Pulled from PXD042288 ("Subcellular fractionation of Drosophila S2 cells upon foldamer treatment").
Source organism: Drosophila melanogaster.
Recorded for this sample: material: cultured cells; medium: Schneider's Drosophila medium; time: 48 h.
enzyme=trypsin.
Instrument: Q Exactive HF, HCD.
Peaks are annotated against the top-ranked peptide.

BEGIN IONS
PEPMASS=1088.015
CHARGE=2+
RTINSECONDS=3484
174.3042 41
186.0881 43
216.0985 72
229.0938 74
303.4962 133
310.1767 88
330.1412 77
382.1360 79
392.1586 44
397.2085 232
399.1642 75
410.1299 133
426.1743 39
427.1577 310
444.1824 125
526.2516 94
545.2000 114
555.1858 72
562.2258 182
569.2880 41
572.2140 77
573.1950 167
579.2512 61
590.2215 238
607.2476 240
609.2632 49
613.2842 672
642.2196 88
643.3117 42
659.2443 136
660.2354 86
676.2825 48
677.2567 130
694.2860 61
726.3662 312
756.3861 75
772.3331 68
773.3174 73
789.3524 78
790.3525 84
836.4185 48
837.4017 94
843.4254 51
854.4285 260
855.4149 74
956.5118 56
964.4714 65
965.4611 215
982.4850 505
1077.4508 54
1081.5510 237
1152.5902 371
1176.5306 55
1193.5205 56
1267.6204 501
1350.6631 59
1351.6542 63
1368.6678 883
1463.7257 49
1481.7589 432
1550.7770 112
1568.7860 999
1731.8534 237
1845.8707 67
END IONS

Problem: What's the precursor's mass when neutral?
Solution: 2174.015 Da, the result of (m/z minus 1.00728) times 2.

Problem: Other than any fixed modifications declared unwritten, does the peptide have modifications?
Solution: No, nothing to report.

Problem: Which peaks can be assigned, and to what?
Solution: 186.0881 internal AN | 216.0985 b3 | 229.0938 internal NN | 310.1767 y2 | 330.1412 b4 | 392.1586 internal NNY | 397.2085 y3 | 426.1743 b5-H2O | 427.1577 b5-NH3 | 444.1824 b5 | 526.2516 y4 | 579.2512 a6 | 590.2215 b6-NH3 | 607.2476 b6 | 613.2842 y5 | 677.2567 b7-NH3 | 694.2860 b7 | 726.3662 y6 | 789.3524 b8-H2O | 836.4185 y7-H2O | 837.4017 y7-NH3 | 854.4285 y7 | 964.4714 y8-H2O | 965.4611 y8-NH3 | 982.4850 y8 | 1077.4508 b11-NH3 | 1081.5510 y9 | 1152.5902 y10 | 1267.6204 y11 | 1350.6631 y12-H2O | 1368.6678 y12 | 1463.7257 y13-H2O | 1481.7589 y13 | 1550.7770 y14-H2O | 1568.7860 y14 | 1731.8534 y15

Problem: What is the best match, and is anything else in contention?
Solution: SGANNYSLTDAVQQISESYK
Posterior probability: 99%

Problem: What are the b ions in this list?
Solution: b3, b4, b5, b6 and b7.